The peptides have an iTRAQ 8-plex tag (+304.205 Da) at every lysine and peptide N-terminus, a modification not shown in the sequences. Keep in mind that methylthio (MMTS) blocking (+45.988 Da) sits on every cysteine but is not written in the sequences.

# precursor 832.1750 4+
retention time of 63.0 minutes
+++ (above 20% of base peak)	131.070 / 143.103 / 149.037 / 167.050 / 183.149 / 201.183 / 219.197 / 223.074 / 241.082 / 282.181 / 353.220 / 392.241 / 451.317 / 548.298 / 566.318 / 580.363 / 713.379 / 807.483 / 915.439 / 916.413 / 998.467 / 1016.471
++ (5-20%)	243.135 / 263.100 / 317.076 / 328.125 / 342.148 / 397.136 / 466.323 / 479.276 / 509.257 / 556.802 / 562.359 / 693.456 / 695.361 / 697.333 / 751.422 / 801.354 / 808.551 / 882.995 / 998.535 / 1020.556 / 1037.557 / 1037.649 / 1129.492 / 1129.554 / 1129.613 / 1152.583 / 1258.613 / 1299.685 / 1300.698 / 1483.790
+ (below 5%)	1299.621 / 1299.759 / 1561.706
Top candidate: SSSFSDTLEESSPIAAIFDTENLEK, probability 99%
Modifications: only the fixed ones; Calculated mass: 3324.6710 Da; Error: -0.0 ppm; Share of listed intensity explained: 56%; Bond coverage: 16 of 24; Protein: Desmoplakin (DSP, P15924); Taxon: Homo sapiens; Precursor neutral mass: 3324.671 Da; Residues whose order the peaks leave open: S5-D6, E10-S12, P13-A15, A16-I17, D19-E21
Annotated peaks:
| m/z | ion |
|---|---|
| 451.317 | y1 +K |
| 580.363 | y2 +E |
| 693.456 | y3 +L |
| 807.483 | y4 +N |
| 1152.583 | y7 +DTE |
| 1299.685 | y8 +F |
| 1483.790 | y10 +AI |
| 882.995 | y13++ +PIA |
| 392.241 | b1 +S |
| 479.276 | b2 +S |
| 566.318 | b3 +S |
| 713.379 | b4 +F |
| 915.439 | b6 +SD |
| 1016.471 | b7 +T |
| 1129.554 | b8 +L |
| 1258.613 | b9 +E |
| 1561.706 | b12 +ESS |
| 562.359 | y2-H2O |
| 1020.556 | y6-NH3 |
| 548.298 | b3-H2O |
| 695.361 | b4-H2O |
| 998.467 | b7-H2O |
| 243.135 | internal-LE |
| 263.100 | internal-FD |
| 282.181 | internal-PIA |
| 353.220 | internal-PIAA |

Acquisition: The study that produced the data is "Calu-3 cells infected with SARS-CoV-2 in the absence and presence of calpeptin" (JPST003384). The sample derives from Homo sapiens. The proteins had been digested by trypsin. Measurements were performed with TripleTOF 5600 as the instrument.